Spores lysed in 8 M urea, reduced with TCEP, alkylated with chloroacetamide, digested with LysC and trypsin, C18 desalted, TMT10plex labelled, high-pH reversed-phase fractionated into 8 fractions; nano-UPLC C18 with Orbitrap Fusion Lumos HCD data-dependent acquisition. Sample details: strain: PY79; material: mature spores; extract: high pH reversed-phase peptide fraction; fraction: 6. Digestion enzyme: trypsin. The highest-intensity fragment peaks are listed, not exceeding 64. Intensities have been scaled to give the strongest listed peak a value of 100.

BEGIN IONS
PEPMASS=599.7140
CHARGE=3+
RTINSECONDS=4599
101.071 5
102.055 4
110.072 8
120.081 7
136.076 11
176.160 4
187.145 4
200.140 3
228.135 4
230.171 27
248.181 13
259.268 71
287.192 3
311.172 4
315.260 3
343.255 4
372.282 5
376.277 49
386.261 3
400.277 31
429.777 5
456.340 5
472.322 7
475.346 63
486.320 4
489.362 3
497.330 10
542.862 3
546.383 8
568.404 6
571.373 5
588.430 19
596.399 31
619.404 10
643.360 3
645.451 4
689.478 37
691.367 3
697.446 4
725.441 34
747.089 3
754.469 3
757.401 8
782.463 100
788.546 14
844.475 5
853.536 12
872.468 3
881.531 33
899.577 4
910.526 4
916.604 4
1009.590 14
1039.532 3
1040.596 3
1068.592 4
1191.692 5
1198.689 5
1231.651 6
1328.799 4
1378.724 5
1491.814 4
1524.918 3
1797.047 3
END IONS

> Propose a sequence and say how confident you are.
(+229.16)-GLPVEGVQVTIVK(+229.16)
Estimated probability: 0.99

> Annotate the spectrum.
immonium Q = 101.07 | immonium E = 102.06 | VQ-28 internal = 200.14 | VQ internal = 228.14 | whole tag = 230.17 | b1 = 287.19 | a2 = 372.28 | y1 = 376.28 | y5-17^2+ = 386.26 | b2 = 400.28 | y2 = 475.35 | b3 = 497.33 | a4 = 568.40 | y3 = 588.43 | b4 = 596.40 | y4 = 689.48 | a5 = 697.45 | b5 = 725.44 | a6 = 754.47 | b6 = 782.46 | y5 = 788.55 | a7 = 853.54 | b7 = 881.53 | y6-17 = 899.58 | y6 = 916.60 | b8 = 1009.59 | b10-18 = 1191.69

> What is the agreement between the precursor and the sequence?
Calculated m/z 599.7132 implies an error of +1.4 ppm.

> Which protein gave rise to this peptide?
Uncharacterized protein YbfJ (ybfJ, O31451), residues 53 to 65.

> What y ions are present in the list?
y1, y2, y3, y4, y5 and y6.